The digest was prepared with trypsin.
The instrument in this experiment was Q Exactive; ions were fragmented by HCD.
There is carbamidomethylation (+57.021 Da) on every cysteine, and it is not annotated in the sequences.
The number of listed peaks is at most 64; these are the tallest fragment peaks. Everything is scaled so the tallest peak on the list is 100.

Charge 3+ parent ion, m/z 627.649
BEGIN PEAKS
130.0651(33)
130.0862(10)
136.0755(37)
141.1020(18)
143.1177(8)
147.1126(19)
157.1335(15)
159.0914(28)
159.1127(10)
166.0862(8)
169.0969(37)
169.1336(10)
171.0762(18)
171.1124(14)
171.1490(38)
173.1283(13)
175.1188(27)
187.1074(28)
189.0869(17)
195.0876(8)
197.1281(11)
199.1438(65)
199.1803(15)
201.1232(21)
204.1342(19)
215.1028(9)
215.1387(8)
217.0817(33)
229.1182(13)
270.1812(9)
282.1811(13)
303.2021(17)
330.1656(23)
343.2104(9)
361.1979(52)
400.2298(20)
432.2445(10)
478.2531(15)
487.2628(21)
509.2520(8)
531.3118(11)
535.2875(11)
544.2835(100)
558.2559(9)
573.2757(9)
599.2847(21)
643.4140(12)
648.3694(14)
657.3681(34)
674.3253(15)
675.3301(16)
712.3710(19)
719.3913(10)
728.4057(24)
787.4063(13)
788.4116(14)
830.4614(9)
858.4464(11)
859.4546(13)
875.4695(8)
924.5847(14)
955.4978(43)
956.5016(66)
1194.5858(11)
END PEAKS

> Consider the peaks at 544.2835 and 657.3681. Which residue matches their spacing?
Spacing 113.0846 -> leucine or isoleucine (L/I), residue mass 113.0841.

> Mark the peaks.
| m/z | ion |
|---|---|
| 175.1188 | y1 +R |
| 343.2104 | y3 +PA |
| 400.2298 | y4 +G |
| 487.2628 | y5 +S |
| 544.2835 | y6 +G |
| 657.3681 | y7 +L |
| 728.4057 | y8 +A |
| 875.4695 | y9 +F |
| 1194.5858 | y12 +GDF |
| 858.4464 | y9-NH3 |
| 159.0914 | Imm-W |

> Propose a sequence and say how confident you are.
AGWSVSVGDFFALGSGPAR
Confidence: 0.99
Not ruled out: nothing close

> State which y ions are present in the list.
y1, y3, y4, y5, y6, y7, y8, y9 and y12.